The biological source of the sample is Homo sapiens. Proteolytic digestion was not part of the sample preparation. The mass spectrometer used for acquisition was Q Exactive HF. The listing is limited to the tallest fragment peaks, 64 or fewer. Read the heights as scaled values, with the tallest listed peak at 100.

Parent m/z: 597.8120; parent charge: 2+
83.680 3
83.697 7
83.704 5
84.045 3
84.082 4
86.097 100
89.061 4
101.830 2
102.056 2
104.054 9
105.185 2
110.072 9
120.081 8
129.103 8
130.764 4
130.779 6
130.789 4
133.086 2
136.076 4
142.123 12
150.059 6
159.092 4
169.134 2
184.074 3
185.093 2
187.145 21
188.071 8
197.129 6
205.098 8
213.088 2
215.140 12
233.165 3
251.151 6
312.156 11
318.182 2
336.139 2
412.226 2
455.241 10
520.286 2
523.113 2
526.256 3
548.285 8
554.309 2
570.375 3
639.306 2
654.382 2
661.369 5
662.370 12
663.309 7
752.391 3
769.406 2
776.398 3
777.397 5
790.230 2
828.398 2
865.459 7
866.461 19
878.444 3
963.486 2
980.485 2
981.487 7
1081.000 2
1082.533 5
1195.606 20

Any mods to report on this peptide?
No, none to report.

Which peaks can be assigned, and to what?
y1+ +W	205.10
y2+ +I	318.18
y3+ +H	455.24
y4+ +V	554.31
y7+ +PDV	865.46
y8+ +D	980.49
b2+ +IT	215.14
b2-H2O+	197.13
b3-H2O+	312.16
a2+	187.15
internal DP-CO	185.09
internal DP	213.09
internal HI	251.15
internal PDVVH	548.29
internal PDVVHI	661.37
imm(L/I)	86.10
imm(H)	110.07
imm(W)	159.09

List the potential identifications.
ITDPDVVHIW (prob. 99%)

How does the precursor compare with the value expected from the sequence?
Calc. m/z 597.8113, error +1.1 ppm.

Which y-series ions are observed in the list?
y1, y2, y3, y4, y7 and y8.

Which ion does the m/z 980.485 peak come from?
Assignment for m/z 980.485: y8+, i.e. the last 8 residues (DPDVVHIW), charge 1+.

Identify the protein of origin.
Plexin-C1 (PLXNC1, O60486), residues 1400 to 1409.